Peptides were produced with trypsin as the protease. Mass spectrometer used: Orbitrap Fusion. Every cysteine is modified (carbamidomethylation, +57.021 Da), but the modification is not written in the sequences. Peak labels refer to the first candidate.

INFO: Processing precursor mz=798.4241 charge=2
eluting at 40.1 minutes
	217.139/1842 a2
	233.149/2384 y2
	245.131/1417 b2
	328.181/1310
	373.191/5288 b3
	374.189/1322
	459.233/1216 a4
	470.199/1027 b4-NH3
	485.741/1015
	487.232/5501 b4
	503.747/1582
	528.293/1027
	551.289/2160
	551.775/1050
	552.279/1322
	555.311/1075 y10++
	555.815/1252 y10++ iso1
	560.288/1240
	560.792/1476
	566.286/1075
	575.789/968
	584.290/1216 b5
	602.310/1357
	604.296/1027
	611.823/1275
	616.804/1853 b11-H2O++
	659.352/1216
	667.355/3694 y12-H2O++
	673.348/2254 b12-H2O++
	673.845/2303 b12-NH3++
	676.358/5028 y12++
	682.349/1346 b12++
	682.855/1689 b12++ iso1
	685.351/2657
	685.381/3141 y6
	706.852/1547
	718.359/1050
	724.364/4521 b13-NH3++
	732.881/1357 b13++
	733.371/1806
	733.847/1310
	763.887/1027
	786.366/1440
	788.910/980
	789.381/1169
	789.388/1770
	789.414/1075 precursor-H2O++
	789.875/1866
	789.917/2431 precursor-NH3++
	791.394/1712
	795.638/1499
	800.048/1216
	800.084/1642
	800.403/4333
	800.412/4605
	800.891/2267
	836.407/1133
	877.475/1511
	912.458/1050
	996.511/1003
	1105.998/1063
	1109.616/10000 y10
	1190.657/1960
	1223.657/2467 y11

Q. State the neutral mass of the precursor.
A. By the relation M = (m/z − 1.00728) × 2, M is 1594.834 Da.

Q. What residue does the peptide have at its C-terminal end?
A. The residue is leucine or isoleucine (L/I).

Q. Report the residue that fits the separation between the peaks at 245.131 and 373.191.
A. The gap comes to 128.060. The residue that fits is glutamine (Q), residue mass 128.059.

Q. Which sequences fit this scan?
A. MLQNPDVLHTTITL
Est. probability: 0.99

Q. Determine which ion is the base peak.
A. Ion: y10. m/z: 1109.616. Corresponds to the last 10 residues (PDVLHTTITL), charge 1+.

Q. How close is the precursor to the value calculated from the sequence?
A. Referenced to the computed m/z of 798.4267, the error is -3.3 ppm.